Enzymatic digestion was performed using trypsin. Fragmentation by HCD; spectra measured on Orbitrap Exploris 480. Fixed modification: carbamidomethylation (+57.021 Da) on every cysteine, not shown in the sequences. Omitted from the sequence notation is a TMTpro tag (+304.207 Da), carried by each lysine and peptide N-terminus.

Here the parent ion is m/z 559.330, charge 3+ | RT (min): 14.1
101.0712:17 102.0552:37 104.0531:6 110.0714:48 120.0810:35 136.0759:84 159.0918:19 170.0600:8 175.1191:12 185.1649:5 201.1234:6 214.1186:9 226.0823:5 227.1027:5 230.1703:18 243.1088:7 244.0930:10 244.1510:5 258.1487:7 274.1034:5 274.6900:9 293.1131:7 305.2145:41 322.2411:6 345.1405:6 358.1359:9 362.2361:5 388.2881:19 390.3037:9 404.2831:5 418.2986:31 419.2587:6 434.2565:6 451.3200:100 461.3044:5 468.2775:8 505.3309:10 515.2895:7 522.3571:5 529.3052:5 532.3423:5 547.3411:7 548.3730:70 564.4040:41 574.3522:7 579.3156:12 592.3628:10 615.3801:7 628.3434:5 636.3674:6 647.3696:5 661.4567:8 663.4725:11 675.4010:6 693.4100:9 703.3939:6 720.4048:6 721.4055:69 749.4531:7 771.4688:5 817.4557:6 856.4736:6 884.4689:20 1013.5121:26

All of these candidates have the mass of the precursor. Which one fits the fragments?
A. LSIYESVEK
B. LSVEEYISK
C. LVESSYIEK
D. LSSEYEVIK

Which one? D, LSSEYEVIK.

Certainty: 99%
Peaks accounted for: 451.3200: y1, 136.0759: imm(Y), 721.4055: b4, 564.4040: y2, 305.2145: cleaved tag, 102.0552: imm(E), 418.2986: b1, 1013.5121: b6, 884.4689: b5, 663.4725: y3, 505.3309: b2, 592.3628: b3, 390.3037: a1, 693.4100: a4, 293.1131: internal-EY, 574.3522: b3-H2O, 703.3939: b4-H2O, 856.4736: a5